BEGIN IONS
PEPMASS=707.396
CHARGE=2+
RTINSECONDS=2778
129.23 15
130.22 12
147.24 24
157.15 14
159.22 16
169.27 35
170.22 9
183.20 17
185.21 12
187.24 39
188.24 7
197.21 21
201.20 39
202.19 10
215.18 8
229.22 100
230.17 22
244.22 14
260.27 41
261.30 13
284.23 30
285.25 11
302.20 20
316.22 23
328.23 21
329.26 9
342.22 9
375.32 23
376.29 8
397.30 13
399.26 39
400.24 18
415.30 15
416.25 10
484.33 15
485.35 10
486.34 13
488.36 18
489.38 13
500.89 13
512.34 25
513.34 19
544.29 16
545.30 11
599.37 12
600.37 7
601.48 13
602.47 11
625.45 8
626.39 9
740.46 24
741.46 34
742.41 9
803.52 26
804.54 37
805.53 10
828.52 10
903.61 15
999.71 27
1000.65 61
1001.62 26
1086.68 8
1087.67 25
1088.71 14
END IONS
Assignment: LDVSPVSDIIDIK
Estimated confidence: 99%
Modifications: none | Share of listed intensity explained: 34% | Bonds covered: 10 of 12 | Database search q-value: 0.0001 | Protein match: Electron transfer flavoprotein subunit alpha (551710, A0A7M7RA70) | Location: 129-141 | Taxon: Apis mellifera | Residues whose order the peaks leave open: L1-D2, S7-D8
Marked peaks: 129.23 y1-H2O, 147.24 y1, 201.20 a2, 229.22 b2, 260.27 y2, 328.23 b3, 375.32 y3, 376.29 y3 M+1, 397.30 b4-H2O, 415.30 b4, 484.33 a5, 488.36 y4, 512.34 b5, 601.48 y5, 803.52 y7, 999.71 y9, 1086.68 y10

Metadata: This sample is of Apis mellifera origin. The study maps the cell surface proteome (surfaceome) of honey bee hemocytes to catalogue proteins that mediate immune cell interactions. Hemocytes were shaved with trypsin to release surface peptides, which were analysed by shotgun proteomics alongside transcriptomics. Digestion enzyme: trypsin. Acquired on Orbitrap Exploris 240 with HCD. MS2 resolution: low (0.5 m/z tolerance).